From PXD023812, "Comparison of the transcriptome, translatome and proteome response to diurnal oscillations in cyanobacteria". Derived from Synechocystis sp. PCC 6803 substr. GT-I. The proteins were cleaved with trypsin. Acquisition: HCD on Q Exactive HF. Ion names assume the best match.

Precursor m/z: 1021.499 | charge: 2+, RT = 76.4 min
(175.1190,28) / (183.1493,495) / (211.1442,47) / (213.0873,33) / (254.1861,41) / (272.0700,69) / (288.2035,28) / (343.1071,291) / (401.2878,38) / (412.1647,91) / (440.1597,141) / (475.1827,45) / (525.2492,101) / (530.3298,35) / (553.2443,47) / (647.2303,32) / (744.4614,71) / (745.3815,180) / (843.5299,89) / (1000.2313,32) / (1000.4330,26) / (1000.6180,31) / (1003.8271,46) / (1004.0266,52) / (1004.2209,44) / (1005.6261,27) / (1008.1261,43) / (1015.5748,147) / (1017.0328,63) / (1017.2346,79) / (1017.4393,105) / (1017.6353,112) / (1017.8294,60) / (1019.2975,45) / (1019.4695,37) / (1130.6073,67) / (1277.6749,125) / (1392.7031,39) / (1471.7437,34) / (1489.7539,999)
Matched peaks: 1489.7539 -> y13+; 183.1493 -> internal PI-CO; 343.1071 -> b3+; 745.3815 -> y13++; 1015.5748 -> y9+; 440.1597 -> b4+; 1277.6749 -> y11+; 525.2492 -> a5+; 412.1647 -> a4+; 843.5299 -> y7+; 744.4614 -> y6+; 272.0700 -> b2+; 1130.6073 -> y10+; 211.1442 -> internal PI; 553.2443 -> b5+; 475.1827 -> internal PDFD; 1392.7031 -> y12+; 401.2878 -> y3+; 530.3298 -> y4+; 1471.7437 -> y13-H2O+; 213.0873 -> internal PD; 647.2303 -> internal PDFDGD; 175.1190 -> y1+; 288.2035 -> y2+
Leading candidate: C(cam)Q(-nh3)APIPDFDGDVTLEILR [0.75]; or other [0.25]
Measured neutral mass: 2040.983 Da